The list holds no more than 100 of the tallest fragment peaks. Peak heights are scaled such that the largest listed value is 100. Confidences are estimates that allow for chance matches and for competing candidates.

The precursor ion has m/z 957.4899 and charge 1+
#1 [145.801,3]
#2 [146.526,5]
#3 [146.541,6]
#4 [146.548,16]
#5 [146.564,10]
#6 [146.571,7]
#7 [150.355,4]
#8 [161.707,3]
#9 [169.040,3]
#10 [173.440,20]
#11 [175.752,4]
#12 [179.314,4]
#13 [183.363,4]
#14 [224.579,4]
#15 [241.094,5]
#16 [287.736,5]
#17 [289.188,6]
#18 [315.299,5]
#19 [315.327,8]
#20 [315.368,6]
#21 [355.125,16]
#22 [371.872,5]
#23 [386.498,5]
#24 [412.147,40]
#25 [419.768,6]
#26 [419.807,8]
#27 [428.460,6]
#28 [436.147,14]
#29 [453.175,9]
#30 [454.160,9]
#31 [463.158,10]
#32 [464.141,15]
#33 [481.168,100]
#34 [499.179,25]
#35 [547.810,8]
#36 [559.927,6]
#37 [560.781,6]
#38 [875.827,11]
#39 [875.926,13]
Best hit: (pyro)-QENGSLITI, probability 90%
Modified residues: cyclisation to pyroglutamate on the N-terminus
Molecular formula: C41H68N10O16
Explained intensity: 41%
Bonds covered: 3 of 8
Taxon: Homo sapiens
Residues the ladder does not order: Q1-N3, L6-I9
Fragment ions: 355.125 is b3; 412.147 is b4; 499.179 is b5; 481.168 is b5-H2O

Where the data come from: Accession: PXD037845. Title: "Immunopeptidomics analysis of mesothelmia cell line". The sample was obtained from Homo sapiens. No enzymatic digestion preceded the measurement of these peptides. The experiment used Orbitrap Fusion as its mass spectrometer.